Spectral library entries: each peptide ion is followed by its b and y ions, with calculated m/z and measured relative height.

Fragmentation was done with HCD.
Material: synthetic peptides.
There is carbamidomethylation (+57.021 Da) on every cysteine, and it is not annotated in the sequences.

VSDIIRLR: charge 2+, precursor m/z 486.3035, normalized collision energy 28
175.119	0.62 (y1)
187.108	0.38 (b2)
288.203	0.10 (y2)
302.135	0.14 (b3)
335.740	1.00 (y5(2+))
393.253	0.14 (y6(2+))
436.769	0.24 (y7(2+))
557.388	0.05 (y4)
670.472	0.05 (y5)
684.404	0.10 (b6)
797.488	0.10 (b7)
872.531	0.05 (y7)

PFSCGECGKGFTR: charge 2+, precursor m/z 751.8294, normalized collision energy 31
175.119	0.15 (y1)
245.128	0.50 (b2)
276.167	0.09 (y2)
332.160	0.27 (b3)
413.205	0.02 (y7(2+))
423.235	0.05 (y3)
480.257	0.32 (y4)
492.191	0.05 (b4)
506.237	0.06 (y9(2+))
586.253	0.27 (y10(2+))
608.352	0.07 (y5)
614.250	0.02 (b11(2+))
629.769	0.97 (y11(2+))
665.373	0.19 (y6)
678.255	0.08 (b6)
703.303	0.64 (y12(2+))
825.404	0.36 (y7)
838.286	0.04 (b7)
954.446	0.12 (y8)
1011.468	0.50 (y9)
1023.402	0.05 (b9)
1171.498	0.38 (y10)
1258.530	1.00 (y11)
1328.540	0.03 (b12)
1405.599	0.19 (y12)

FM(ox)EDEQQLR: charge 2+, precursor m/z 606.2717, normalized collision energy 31
175.119	0.15 (y1)
288.203	0.10 (y2)
295.111	0.16 (b2)
416.262	0.10 (y3)
424.154	0.03 (b3)
532.737	0.06 (y8(2+))
539.181	0.03 (b4)
544.320	0.13 (y4)
673.363	0.26 (y5)
788.390	0.34 (y6)
917.432	1.00 (y7)
1064.468	0.07 (y8)

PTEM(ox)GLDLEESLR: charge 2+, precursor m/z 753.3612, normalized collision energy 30
175.119	0.15 (y1)
199.108	0.35 (b2)
288.203	0.08 (y2)
328.150	0.31 (b3)
375.235	0.27 (y3)
475.186	0.23 (b4)
504.278	0.35 (y4)
532.207	0.08 (b5)
589.790	0.12 (y10(2+))
633.320	0.35 (y5)
645.291	0.12 (b6)
654.311	0.08 (y11(2+))
704.835	0.12 (y12(2+))
746.404	0.65 (y6)
760.318	0.19 (b7)
861.431	0.92 (y7)
974.515	0.23 (y8)
1002.445	0.04 (b9)
1031.537	1.00 (y9)
1178.572	0.38 (y10)
1307.615	0.31 (y11)
1408.662	0.19 (y12)

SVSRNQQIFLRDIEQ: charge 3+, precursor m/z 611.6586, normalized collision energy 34
147.076	0.77 (y1)
187.108	0.37 (b2)
274.140	0.02 (b3)
276.119	0.05 (y2)
336.675	0.12 (b6(2+))
400.704	0.14 (b7(2+))
430.241	0.06 (b4)
457.246	0.03 (b8(2+))
530.780	0.01 (b9(2+))
544.284	0.08 (b5)
581.317	0.01 (y9(2+))
660.331	0.14 (y5)
665.373	0.06 (b11(2+))
672.342	0.25 (b6)
722.886	1.00 (b12(2+))
773.415	0.39 (y6)
779.428	0.19 (b13(2+))
780.418	0.05 (y12(2+))
800.401	0.58 (b7)
823.934	0.70 (y13(2+))
843.950	0.72 (b14(2+))
873.468	0.01 (y14(2+))
913.485	0.13 (b8)
920.484	0.88 (y7)
1033.568	0.24 (y8)
1060.553	0.04 (b9)
1161.626	0.03 (y9)
1173.637	0.01 (b10)

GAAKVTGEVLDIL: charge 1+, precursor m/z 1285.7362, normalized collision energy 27
328.198	0.07 (b4)
427.266	0.20 (b5)
528.314	0.18 (b6)
585.336	0.05 (b7)
714.378	0.25 (b8)
813.446	0.47 (b9)
859.477	0.04 (y8)
926.531	0.42 (b10)
958.546	0.03 (y9)
1041.557	0.61 (b11)
1086.641	0.05 (y10)
1154.642	1.00 (b12)
1157.678	0.04 (y11)

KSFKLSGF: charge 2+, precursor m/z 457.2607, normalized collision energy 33
166.086	0.80 (y1)
216.134	0.08 (b2)
223.108	0.49 (y2)
310.140	0.15 (y3)
363.203	0.33 (b3)
374.721	0.03 (b7(2+))
423.224	0.10 (y4)
491.298	0.10 (b4)
551.319	0.46 (y5)
604.382	0.08 (b5)
691.414	0.08 (b6)
698.387	0.44 (y6)
748.435	0.08 (b7)
785.419	1.00 (y7)

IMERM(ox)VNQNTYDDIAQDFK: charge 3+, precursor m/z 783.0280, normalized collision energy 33
147.113	0.42 (y1)
245.132	0.25 (b2)
294.181	0.66 (y2)
409.208	0.42 (y3)
509.744	0.23 (b8(2+))
530.276	0.10 (b4)
537.267	0.32 (y4)
608.304	1.00 (y5)
617.289	0.12 (b10(2+))
677.311	0.32 (b5)
721.388	0.46 (y6)
776.379	0.51 (b6)
836.415	0.51 (y7)
890.422	0.45 (b7)
951.442	0.98 (y8)
1018.481	0.30 (b8)
1114.505	0.67 (y9)
1132.524	0.09 (b9)
1215.553	0.29 (y10)

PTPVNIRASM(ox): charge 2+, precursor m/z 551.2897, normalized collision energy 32
166.053	0.18 (y1)
199.108	0.33 (b2)
253.085	0.03 (y2)
324.122	0.01 (y3)
452.239	0.77 (y8(2+))
480.223	0.07 (y4)
502.763	0.11 (y9(2+))
593.308	0.11 (y5)
707.350	0.70 (y6)
806.419	0.30 (y7)
903.472	1.00 (y8)
1004.519	0.08 (y9)

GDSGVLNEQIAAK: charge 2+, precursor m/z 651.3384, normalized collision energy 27
147.113	0.08 (y1)
173.056	0.04 (b2)
218.150	0.13 (y2)
260.088	0.07 (b3)
289.187	0.22 (y3)
317.109	0.13 (b4)
402.271	0.08 (y4)
416.178	0.27 (b5)
443.753	0.04 (y8(2+))
493.287	0.02 (y9(2+))
521.798	0.01 (y10(2+))
529.262	0.08 (b6)
530.330	0.08 (y5)
565.314	0.05 (y11(2+))
643.305	0.02 (b7)
659.372	0.17 (y6)
772.347	0.01 (b8)
773.415	0.56 (y7)
886.499	1.00 (y8)
985.568	0.08 (y9)
1013.490	0.01 (b10)
1042.589	0.09 (y10)
1129.621	0.03 (y11)

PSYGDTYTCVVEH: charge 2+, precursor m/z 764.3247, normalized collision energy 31
156.077	1.00 (y1)
185.092	0.69 (b2)
285.119	0.41 (y2)
348.155	0.13 (b3)
384.188	0.37 (y3)
405.177	0.10 (b4)
483.256	0.13 (y4)
520.204	0.38 (b5)
621.251	0.07 (b6)
643.287	0.22 (y5)
672.282	0.05 (y11(2+))
715.798	0.01 (y12(2+))
744.334	0.36 (y6)
784.315	0.06 (b7)
885.362	0.05 (b8)
907.398	0.26 (y7)
1008.445	0.27 (y8)
1045.393	0.08 (b9)
1123.472	0.13 (y9)
1144.462	0.09 (b10)
1180.494	0.39 (y10)
1243.530	0.06 (b11)
1343.557	0.30 (y11)
1372.573	0.05 (b12)
1430.589	0.26 (y12)